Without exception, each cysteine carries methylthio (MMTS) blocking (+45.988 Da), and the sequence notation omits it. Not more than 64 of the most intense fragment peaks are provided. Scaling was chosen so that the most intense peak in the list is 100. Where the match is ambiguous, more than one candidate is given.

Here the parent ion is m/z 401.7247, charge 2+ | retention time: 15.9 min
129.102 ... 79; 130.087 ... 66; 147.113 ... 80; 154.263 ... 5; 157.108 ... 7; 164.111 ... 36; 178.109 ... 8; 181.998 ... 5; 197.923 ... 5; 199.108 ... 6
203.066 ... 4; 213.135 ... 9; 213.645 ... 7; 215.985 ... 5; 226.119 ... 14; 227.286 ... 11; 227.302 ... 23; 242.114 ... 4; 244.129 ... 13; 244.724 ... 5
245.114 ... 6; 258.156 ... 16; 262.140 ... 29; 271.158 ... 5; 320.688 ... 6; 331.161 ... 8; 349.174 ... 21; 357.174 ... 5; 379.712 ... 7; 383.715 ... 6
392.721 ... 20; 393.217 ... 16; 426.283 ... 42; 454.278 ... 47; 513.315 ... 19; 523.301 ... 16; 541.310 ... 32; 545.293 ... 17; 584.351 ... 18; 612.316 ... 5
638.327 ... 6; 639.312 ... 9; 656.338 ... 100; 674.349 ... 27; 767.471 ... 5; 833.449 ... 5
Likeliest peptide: RTPVSDK, very strong, 99%
Modified residues: none
Formula: C33H59N11O12
Mass error: +0.5 ppm
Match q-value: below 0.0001
Precursor neutral mass: 801.435 Da
Peak identities: b6 = 656.338, y1 = 147.113, y1-H2O = 129.102, y1-NH3 = 130.087, b4 = 454.278, a4 = 426.283, b5 = 541.310, y2 = 262.140, y3 = 349.174, p-H2O++ = 392.721, a5 = 513.315, y5 = 545.293, b5-H2O = 523.301, b2 = 258.156, y2-H2O = 244.129, b6-NH3 = 639.312, y3-H2O = 331.161, int TP = 199.108, b6-H2O = 638.327, y2-NH3 = 245.114, b5++ = 271.158, int SD = 203.066

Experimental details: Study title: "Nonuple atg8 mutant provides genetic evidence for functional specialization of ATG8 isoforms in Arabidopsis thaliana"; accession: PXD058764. The specimen is from Arabidopsis thaliana. Conditions of this sample: strain: Col-0; material: seedlings, 7-day-old; extract: streptavidin pull-down of biotinylated proteins, on-bead trypsin digest. The enzyme used for digestion was trypsin. Instrument: Orbitrap Exploris 480, HCD.